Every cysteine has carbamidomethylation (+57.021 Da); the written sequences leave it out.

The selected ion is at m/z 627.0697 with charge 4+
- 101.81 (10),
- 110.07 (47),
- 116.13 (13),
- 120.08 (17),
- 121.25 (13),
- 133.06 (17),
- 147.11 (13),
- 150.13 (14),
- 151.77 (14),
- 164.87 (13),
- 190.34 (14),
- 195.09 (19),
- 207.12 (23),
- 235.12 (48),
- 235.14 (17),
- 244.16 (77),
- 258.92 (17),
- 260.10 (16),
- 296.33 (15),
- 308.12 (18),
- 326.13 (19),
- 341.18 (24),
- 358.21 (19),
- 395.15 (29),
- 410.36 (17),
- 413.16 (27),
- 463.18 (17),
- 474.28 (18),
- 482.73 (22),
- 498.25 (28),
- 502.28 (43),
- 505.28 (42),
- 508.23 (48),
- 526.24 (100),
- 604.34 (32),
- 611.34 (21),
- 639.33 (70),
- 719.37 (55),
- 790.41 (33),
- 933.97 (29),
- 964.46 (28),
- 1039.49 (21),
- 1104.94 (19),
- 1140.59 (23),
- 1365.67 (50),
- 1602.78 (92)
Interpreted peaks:
b_5: 526.24
b_15: 1602.78
y_2: 244.16
b_6: 639.33
y_6: 719.37
y_12: 1365.67
internal-PH: 235.12
b_5-H2O: 508.23
immonium H: 110.07
b_10++: 502.28
y_4: 505.28
y_7: 790.41
y_5: 604.34
b_4-H2O: 395.15
y_17++: 933.97
a_5: 498.25
b_4: 413.16
y_3-NH3: 341.18
internal-PH-CO: 207.12
b_11: 1140.59
a_6: 611.34
b_3: 326.13
b_2: 195.09
y_3: 358.21
b_3-H2O: 308.12
internal-PYSD: 463.18
immonium F: 120.08
y_1: 147.11
Match: HGMSLLPGLPHPYSDLADVFNPK (99%)
Modified residues: none
Monoisotopic mass: 2504.2522 Da
Mass error: -1.0 ppm
Backbone bonds with an ion: 15 of 22
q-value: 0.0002
Residues whose order the peaks leave open: H1-G2, P7-P10, P12-D15

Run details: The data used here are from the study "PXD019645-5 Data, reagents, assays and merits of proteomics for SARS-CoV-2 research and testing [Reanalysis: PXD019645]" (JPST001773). Enzymatic digestion was performed using trypsin. Note that the instrument was Orbitrap Fusion Lumos.